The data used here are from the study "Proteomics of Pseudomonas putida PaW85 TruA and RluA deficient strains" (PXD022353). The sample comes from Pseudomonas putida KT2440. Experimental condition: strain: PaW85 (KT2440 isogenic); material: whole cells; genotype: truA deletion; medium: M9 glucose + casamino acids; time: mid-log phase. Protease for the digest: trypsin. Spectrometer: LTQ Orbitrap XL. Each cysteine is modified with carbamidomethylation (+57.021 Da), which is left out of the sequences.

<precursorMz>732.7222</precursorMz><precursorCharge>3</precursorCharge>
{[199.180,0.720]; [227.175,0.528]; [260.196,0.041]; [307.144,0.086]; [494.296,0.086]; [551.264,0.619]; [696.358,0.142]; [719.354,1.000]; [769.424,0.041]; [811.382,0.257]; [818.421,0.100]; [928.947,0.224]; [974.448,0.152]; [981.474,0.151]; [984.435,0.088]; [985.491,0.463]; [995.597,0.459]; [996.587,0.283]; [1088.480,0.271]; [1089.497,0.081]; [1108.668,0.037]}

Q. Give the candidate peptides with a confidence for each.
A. LLILDRDGVINYDSDAYIK
Estimated probability: 0.99

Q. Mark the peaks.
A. 260.196 is y2 +IK, 494.296 is y4 +AY, 696.358 is y6 +SD, 811.382 is y7 +D, 974.448 is y8 +Y, 1088.480 is y9 +N, 928.947 is y16 2+, 985.491 is y17 2+ +I, 227.175 is b2 +LL, 995.597 is b9, 1108.668 is b10 +I, 199.180 is a2

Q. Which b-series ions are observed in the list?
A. b2, b9 and b10.

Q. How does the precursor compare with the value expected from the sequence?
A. Calc. m/z 732.7231, error -1.2 ppm.